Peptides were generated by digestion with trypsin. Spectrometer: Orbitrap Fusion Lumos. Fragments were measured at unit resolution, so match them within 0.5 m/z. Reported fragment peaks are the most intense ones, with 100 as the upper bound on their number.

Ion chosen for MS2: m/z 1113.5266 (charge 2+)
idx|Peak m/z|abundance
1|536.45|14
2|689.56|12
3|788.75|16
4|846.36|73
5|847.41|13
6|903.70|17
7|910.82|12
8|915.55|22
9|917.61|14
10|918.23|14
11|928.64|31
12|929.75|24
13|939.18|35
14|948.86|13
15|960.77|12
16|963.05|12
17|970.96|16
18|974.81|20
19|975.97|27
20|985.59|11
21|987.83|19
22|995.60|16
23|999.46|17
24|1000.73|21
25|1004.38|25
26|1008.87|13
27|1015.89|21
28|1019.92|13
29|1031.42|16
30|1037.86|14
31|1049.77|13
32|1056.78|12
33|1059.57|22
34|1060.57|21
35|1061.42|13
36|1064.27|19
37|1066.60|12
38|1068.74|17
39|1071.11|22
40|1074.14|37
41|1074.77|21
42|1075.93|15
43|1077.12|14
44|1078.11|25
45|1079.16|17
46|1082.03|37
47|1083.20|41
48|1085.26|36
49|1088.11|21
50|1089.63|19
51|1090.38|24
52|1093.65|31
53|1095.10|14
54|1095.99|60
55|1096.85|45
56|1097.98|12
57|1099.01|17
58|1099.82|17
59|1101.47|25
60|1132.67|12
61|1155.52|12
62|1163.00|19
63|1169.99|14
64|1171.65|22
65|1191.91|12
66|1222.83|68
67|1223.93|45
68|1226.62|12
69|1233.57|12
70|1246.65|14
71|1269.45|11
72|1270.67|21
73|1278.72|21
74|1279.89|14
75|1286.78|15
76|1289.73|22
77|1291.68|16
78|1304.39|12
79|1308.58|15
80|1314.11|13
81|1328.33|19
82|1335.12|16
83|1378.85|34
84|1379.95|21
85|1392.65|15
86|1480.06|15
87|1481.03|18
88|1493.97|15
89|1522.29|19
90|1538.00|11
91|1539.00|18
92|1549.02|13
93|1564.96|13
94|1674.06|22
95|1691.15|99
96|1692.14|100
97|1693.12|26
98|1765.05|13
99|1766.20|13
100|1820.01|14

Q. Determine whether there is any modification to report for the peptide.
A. No, none.

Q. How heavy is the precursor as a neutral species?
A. M = (m/z − 1.00728) × 2 = 2225.039 Da.

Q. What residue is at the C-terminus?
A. K, that is, lysine.

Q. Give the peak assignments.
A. 689.56 -> y7 | 903.70 -> y9 +DV | 974.81 -> y10 +A | 1222.83 -> y12 +TF | 1378.85 -> y14 +GV | 1480.06 -> y15 +T | 1691.15 -> y17 +PN | 846.36 -> y17²⁺ | 1820.01 -> y18 +E | 910.82 -> y18²⁺ | 536.45 -> b4 | 1538.00 -> b14 | 1765.05 -> b17 +AGV | 788.75 -> y8 or y16-H2O²⁺ | 1223.93 -> y12 iso1 | 1379.95 -> y14 iso1 | 1692.14 -> y17 iso1 | 1766.20 -> b17 iso1

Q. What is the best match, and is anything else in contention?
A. FQMEPNTGVTFADVAGVDEAK
Estimated confidence: 98%

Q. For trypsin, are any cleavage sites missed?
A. There are none.

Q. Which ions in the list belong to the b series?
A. b4, b14 and b17.

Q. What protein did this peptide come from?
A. AAA+ ATPase domain-containing protein (SELMODRAFT_185567, D8T5C2), residues 217 to 237 (other genes whose proteins hold it: 1).

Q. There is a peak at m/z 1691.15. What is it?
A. The ion y17 gives the peak at m/z 1691.15; it corresponds to the last 17 residues (PNTGVTFADVAGVDEAK), charge 1+.